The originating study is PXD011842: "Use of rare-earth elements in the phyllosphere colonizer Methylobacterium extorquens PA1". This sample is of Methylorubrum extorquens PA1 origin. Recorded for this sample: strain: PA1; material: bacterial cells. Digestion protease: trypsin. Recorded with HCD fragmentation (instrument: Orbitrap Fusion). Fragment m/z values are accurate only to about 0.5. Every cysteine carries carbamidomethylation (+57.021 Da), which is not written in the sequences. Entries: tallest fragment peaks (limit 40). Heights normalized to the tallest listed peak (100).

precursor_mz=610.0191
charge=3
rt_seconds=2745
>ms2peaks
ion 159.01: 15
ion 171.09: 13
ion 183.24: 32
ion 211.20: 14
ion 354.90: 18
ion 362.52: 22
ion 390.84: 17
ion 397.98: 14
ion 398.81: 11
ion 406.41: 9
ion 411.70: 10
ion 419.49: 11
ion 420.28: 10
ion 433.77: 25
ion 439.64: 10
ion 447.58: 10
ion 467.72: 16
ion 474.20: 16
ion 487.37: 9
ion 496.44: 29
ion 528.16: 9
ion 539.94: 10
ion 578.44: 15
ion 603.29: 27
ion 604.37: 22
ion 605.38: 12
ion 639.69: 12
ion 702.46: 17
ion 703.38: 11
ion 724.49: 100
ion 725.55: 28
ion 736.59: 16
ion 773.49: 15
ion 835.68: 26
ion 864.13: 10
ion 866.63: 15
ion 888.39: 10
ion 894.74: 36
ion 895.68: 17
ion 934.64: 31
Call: TGAQIRGPIPLPTHIEK
Estimated confidence: highly likely
Alternative assignments: none close
Modified residues: none
Elemental formula: C82H138N24O23
Calculated monoisotopic mass: 1827.0367 Da
Mass error: -0.7 ppm
Backbone bonds with an ion: 5 of 16
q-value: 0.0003
Protein match: Small ribosomal subunit protein uS10 (rpsJ, A9W4Q0)
Taxon: Methylorubrum extorquens
Marked peaks:
724.49,y6
894.74,b9
934.64,y8
496.44,b10^2+
725.55,y6 isotope
835.68,y15^2+
895.68,b9 isotope
467.72,y8^2+
159.01,b2
419.49,y7^2+
864.13,y16^2+
487.37,b10-H2O^2+